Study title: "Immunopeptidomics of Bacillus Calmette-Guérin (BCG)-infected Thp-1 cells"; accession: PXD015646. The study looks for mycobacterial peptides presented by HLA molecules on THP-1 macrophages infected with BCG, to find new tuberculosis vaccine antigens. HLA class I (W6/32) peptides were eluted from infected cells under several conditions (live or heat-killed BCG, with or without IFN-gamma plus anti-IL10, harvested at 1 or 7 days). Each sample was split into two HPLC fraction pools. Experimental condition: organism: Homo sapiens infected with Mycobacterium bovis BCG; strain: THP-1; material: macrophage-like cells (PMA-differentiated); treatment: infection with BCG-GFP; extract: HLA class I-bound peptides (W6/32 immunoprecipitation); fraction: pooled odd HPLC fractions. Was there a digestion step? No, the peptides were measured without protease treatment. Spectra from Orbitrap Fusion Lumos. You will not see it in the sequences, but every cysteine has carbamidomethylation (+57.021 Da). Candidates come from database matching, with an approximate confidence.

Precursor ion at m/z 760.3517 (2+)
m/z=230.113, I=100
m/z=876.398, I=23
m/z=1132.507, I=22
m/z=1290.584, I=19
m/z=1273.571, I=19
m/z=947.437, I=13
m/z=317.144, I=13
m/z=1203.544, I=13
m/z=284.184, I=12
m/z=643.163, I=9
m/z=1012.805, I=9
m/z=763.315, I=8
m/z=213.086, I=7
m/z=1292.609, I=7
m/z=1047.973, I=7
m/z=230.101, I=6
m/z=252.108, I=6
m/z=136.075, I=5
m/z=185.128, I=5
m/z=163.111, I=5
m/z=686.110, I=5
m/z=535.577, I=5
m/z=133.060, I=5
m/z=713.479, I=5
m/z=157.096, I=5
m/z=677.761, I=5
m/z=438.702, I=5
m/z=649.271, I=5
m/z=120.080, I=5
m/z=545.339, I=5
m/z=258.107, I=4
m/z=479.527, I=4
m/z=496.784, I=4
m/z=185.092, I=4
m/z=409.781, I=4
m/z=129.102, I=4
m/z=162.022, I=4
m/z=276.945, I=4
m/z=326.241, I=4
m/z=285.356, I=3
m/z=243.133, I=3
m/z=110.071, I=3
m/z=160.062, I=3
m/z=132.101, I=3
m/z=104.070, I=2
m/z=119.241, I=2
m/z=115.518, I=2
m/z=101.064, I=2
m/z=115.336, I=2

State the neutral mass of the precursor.
1518.689 Da, from (m/z − 1.00728) × 2.

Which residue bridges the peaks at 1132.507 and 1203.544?
The two peaks differ by 71.037; this matches alanine (A), residue mass 71.037.

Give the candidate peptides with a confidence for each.
NHSYFNLAGQASPN 0.99

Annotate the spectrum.
y(1) (133.060), y(2) (230.113), y(3) (317.144), b(2) (252.108), b(5) (649.271), b(6) (763.315), b(7) (876.398), b(7)++ (438.702), b(8) (947.437), b(10) (1132.507), b(11) (1203.544), b(12) (1290.584), y(2)-NH3 (213.086), int SP-CO (157.096), int SP (185.092), int LA (185.128), H immonium (110.071), F immonium (120.080), Y immonium (136.075)

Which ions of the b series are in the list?
b2, b5, b6, b7, b8, b10, b11 and b12.

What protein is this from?
Galactose mutarotase (GALM, Q96C23, Homo sapiens), residues 175 to 188.